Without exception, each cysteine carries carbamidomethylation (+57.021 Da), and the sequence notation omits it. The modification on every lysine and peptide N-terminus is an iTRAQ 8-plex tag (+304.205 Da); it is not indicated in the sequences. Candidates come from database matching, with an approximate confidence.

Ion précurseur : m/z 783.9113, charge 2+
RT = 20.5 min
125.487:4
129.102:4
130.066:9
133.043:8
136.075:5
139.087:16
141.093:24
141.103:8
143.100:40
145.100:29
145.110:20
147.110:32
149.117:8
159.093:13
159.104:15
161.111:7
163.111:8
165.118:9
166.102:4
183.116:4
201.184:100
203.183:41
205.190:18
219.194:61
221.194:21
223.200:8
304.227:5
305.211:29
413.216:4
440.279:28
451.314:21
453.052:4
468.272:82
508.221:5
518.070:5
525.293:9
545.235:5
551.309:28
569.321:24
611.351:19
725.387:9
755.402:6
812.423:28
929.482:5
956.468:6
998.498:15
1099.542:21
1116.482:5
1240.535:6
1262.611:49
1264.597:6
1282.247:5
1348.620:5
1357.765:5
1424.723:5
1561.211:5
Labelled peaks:
* 451.314 = y1+
* 611.351 = y2+
* 725.387 = y3+
* 812.423 = y4+
* 998.498 = y5+
* 1099.542 = y6+
* 468.272 = b1+
* 569.321 = b2+
* 755.402 = b3+
* 956.468 = b5+
* 551.309 = b2-H2O+
* 440.279 = a1+
* 133.043 = Imm-C(cam)
* 136.075 = Imm-Y
* 159.093 = Imm-W
* 305.211 = tag ion
Candidate sequences:
* YTWSNCK | firm, 99%
Molecular formula: C56[13C]14H107N17[15N]2O19S | Monoisotopic mass: 1565.8122 Da | Protein: Cellulase (PCOR1329_LOCUS3189, A0ABN9PI85) | Position in protein: 369-375 | Order taken from the database: none

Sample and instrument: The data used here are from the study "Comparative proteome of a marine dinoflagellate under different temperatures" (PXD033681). Organism(s): Prorocentrum donghaiense. Conditions of this sample: material: cells; medium: K medium in filtered seawater (30 psu); itraq mix: 19, 22, 25 and 28 °C, two biological replicates each. Digestion: trypsin. The measurements used Q Exactive as the mass spectrometer and HCD for fragmentation.